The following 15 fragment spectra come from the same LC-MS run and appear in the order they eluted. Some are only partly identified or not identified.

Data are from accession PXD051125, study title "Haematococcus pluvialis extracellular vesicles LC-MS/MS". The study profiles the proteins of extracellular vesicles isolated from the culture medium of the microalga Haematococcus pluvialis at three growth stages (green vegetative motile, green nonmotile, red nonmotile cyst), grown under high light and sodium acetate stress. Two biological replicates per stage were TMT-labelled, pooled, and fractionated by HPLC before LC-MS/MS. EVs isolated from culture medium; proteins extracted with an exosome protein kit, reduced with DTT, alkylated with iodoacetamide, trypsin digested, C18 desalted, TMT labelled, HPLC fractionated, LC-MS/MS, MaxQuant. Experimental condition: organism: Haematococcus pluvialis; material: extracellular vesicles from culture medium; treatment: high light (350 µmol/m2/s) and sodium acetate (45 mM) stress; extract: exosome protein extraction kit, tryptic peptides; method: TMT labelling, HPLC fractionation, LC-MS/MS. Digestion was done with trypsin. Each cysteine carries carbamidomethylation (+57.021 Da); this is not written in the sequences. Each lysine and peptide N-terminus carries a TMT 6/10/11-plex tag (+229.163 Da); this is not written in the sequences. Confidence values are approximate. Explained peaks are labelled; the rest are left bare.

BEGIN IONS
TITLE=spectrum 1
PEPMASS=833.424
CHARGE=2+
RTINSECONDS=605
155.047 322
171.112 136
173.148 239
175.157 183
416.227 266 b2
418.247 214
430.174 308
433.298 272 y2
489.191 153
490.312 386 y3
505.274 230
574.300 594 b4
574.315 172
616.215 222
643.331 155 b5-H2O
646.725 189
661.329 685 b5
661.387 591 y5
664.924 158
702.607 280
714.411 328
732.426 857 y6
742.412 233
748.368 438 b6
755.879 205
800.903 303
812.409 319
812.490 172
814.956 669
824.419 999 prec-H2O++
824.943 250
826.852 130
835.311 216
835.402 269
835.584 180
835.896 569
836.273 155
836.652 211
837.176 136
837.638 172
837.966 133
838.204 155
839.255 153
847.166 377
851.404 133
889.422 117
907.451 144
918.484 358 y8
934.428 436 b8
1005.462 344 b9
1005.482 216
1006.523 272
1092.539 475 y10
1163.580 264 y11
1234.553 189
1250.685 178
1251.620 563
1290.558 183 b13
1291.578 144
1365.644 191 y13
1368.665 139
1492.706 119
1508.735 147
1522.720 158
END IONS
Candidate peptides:
1) ADSASSGEAGNGGK 99%

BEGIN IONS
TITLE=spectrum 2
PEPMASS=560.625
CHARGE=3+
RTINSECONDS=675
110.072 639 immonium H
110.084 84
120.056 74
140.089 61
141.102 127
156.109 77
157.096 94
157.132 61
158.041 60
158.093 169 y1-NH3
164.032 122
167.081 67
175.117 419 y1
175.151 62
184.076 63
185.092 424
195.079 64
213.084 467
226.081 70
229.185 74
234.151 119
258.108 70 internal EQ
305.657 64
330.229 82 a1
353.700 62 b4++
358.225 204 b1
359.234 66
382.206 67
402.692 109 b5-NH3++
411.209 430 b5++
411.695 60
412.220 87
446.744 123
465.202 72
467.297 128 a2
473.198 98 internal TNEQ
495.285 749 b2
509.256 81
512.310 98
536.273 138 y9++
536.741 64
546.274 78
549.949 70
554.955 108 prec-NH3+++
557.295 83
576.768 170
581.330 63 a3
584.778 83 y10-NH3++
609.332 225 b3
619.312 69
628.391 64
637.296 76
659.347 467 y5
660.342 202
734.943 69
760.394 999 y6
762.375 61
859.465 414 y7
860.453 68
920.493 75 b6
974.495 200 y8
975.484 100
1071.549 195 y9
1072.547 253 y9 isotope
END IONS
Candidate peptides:
1) QHNPDVTNEQIR 99%

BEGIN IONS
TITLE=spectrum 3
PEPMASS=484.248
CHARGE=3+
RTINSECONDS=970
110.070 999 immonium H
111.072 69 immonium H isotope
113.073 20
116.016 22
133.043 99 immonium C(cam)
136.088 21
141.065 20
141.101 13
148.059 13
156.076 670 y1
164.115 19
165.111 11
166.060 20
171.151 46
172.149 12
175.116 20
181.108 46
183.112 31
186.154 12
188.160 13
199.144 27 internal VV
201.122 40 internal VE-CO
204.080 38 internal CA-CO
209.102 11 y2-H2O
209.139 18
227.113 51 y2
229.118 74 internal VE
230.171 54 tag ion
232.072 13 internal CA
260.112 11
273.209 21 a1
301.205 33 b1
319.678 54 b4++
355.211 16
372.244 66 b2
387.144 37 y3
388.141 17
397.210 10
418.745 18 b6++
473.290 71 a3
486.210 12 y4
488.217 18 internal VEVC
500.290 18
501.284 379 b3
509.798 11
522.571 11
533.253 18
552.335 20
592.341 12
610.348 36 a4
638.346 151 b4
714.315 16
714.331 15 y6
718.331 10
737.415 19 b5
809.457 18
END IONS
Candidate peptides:
1) AAEHVVEVCAH 99%

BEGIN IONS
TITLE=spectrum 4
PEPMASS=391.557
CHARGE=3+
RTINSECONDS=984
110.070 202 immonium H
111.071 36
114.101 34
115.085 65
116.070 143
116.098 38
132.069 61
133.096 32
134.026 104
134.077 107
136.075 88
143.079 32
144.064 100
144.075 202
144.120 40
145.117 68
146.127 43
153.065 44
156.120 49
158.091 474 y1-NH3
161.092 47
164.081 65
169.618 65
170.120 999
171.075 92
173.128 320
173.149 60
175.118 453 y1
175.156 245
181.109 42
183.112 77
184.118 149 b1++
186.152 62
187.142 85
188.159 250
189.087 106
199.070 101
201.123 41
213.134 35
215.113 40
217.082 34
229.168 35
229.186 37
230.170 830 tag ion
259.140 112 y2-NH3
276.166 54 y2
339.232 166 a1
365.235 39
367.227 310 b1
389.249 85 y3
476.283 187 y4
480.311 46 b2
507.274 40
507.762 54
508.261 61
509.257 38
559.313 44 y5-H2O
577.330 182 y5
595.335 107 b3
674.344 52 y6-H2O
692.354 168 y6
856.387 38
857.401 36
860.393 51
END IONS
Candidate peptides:
1) HIDTSLTR isolated at M+1 99%

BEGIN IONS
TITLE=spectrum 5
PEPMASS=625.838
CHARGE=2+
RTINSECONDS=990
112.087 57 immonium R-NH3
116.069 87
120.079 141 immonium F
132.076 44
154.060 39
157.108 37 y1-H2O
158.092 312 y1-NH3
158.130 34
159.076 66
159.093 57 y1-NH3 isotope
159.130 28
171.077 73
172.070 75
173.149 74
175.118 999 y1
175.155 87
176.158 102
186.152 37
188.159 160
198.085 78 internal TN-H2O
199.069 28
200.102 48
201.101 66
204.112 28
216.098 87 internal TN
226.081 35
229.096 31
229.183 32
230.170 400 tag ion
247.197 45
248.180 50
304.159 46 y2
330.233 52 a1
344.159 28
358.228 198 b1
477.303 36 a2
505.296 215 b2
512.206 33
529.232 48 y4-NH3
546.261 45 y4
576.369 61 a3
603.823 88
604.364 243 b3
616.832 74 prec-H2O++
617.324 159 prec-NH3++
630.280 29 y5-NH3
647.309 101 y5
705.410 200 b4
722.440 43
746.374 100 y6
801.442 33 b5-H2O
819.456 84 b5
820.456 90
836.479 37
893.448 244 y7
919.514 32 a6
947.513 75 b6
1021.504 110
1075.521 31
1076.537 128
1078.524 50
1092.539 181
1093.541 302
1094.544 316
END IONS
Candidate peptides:
1) QFVTNQER 99%

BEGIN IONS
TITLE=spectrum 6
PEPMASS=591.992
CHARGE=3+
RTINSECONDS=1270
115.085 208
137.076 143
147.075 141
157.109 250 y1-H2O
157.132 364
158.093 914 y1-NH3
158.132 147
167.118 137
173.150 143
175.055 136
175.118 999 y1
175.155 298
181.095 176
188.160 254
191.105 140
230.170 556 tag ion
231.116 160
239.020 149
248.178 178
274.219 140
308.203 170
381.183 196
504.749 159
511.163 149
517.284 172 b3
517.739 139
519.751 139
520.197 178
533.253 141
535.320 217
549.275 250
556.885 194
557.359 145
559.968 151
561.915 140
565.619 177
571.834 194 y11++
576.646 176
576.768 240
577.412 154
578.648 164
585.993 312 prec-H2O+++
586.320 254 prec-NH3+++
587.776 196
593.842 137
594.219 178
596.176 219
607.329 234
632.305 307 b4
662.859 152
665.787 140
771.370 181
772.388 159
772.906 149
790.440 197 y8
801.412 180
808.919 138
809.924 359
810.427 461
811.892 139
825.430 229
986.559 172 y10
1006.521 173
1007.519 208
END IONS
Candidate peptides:
1) ASEDRPVALVTGSSR 55%

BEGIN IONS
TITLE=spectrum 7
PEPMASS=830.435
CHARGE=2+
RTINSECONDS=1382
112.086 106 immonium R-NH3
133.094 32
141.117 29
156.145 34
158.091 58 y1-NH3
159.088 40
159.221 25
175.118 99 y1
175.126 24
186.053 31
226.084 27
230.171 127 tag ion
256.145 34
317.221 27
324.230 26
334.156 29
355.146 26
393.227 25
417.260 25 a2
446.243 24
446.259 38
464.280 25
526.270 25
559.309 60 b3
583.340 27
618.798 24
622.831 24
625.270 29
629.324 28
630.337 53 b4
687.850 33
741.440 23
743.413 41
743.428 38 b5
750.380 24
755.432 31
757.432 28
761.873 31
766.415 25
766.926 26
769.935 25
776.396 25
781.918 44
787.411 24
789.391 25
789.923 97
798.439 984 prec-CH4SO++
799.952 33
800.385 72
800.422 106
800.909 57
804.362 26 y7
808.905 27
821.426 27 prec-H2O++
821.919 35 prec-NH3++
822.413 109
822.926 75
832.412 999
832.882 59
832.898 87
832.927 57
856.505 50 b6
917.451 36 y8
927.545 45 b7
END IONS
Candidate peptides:
1) NTNALIAM(ox)ENAPR 65%

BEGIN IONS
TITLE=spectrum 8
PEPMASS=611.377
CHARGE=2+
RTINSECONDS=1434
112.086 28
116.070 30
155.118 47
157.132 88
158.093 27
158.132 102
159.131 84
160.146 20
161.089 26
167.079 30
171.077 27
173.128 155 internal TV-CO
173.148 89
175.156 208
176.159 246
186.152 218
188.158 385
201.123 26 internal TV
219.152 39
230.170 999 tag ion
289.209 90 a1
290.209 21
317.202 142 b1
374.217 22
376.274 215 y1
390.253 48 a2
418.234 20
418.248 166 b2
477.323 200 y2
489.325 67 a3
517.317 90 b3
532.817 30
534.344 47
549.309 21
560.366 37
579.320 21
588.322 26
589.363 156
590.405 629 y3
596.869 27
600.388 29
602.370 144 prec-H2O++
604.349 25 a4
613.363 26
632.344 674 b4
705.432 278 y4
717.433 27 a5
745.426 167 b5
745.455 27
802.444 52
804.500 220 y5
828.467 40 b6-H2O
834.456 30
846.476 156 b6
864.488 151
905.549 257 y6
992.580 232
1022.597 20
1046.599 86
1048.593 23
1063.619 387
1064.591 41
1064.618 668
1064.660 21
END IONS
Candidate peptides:
1) STVDITK 99%

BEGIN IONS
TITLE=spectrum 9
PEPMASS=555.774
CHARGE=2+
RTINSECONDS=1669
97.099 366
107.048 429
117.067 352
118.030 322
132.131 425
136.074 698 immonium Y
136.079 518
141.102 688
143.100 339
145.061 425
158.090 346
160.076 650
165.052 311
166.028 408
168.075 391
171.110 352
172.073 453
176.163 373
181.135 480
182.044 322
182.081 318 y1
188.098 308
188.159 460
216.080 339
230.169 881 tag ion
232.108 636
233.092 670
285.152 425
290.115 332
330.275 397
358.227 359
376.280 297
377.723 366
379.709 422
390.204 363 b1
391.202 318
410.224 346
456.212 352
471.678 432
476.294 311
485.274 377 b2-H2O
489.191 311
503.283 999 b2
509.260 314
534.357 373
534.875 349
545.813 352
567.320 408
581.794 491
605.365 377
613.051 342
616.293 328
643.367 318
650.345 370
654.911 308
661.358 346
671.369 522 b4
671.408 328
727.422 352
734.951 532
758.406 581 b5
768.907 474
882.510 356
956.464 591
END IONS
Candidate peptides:
1) CLPASGNY 70%

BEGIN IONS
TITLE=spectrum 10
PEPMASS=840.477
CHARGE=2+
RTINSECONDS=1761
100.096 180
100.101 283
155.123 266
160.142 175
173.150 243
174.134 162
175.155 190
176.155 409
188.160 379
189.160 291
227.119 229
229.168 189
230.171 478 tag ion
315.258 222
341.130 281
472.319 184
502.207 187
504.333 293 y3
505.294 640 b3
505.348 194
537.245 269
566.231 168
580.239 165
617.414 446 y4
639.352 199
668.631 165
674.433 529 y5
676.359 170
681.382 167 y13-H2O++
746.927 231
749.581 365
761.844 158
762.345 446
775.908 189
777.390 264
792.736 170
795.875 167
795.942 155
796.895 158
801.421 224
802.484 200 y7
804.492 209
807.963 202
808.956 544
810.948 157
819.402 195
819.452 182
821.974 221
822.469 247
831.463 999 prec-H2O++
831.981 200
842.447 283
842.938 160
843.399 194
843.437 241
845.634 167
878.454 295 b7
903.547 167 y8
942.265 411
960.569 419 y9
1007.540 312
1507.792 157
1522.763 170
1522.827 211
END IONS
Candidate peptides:
1) AFGNTGTGAGLGAK 99%

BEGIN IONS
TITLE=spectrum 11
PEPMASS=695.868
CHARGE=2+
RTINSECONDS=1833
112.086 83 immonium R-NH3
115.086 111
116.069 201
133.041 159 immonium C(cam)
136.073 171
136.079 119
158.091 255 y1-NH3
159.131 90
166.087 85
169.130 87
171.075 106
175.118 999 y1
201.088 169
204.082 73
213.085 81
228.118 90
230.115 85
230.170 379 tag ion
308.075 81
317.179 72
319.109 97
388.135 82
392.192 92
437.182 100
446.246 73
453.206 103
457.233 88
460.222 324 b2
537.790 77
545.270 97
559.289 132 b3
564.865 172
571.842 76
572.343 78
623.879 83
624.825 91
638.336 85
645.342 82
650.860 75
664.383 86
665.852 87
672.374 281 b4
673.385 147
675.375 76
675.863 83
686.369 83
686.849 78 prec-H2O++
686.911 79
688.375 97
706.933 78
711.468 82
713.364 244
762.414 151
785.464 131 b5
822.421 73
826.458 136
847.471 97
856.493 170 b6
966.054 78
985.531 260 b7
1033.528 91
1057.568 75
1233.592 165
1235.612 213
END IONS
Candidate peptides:
1) N(deam)DVILAEACR 90%

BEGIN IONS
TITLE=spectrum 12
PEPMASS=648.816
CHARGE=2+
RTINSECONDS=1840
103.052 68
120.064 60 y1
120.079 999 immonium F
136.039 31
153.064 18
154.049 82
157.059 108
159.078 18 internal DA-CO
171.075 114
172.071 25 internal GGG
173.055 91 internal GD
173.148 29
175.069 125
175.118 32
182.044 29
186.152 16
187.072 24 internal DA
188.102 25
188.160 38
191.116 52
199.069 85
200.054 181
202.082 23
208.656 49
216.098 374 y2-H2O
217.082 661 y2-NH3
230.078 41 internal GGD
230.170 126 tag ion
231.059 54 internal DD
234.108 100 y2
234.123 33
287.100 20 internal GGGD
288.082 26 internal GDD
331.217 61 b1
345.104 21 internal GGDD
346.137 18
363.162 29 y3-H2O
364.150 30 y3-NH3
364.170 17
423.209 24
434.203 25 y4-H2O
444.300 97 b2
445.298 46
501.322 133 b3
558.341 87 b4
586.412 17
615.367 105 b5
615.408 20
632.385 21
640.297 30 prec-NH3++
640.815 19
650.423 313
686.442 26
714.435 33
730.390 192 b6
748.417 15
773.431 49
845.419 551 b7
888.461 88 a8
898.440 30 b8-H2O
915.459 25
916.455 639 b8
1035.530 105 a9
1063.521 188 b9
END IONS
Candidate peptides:
1) TIGGGDDAFNT 99%

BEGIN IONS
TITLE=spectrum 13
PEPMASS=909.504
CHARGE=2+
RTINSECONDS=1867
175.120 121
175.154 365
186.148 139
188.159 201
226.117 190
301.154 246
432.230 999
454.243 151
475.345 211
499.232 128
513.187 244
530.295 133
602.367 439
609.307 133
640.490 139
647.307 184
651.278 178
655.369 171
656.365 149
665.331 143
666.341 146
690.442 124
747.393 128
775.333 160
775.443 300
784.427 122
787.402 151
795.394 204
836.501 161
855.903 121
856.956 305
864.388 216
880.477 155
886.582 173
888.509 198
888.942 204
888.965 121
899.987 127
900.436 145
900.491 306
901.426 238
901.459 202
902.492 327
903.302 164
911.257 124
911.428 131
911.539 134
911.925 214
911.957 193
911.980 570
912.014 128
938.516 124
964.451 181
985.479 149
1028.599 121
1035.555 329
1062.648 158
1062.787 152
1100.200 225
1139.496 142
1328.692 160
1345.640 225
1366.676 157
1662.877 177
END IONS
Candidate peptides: no confident match

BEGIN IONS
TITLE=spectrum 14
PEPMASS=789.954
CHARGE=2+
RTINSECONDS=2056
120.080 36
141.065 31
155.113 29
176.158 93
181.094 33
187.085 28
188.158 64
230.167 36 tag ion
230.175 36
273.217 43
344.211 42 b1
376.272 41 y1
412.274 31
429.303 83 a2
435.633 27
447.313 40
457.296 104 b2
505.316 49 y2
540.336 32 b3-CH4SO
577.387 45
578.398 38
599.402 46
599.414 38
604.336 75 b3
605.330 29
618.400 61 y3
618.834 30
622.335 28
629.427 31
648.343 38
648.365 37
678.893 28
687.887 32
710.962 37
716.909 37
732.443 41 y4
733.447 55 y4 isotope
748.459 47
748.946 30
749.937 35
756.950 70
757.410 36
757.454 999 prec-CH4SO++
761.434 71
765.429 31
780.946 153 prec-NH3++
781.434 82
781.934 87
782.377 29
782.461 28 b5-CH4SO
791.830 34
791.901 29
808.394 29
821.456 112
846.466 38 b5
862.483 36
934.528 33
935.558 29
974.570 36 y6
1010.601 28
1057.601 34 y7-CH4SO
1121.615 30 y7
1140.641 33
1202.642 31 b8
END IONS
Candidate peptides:
1) NIM(ox)IENIEK isolated at M+1 99%

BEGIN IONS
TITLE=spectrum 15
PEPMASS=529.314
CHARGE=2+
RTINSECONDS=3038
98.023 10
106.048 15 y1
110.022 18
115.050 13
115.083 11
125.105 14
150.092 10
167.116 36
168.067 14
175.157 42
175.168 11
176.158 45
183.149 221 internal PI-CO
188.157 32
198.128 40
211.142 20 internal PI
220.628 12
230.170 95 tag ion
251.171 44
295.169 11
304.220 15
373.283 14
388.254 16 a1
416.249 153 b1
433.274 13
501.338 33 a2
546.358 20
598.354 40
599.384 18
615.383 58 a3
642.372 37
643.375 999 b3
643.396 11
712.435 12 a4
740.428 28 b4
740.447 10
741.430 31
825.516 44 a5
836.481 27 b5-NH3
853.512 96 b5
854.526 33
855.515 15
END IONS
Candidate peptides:
1) WINPIVS 90%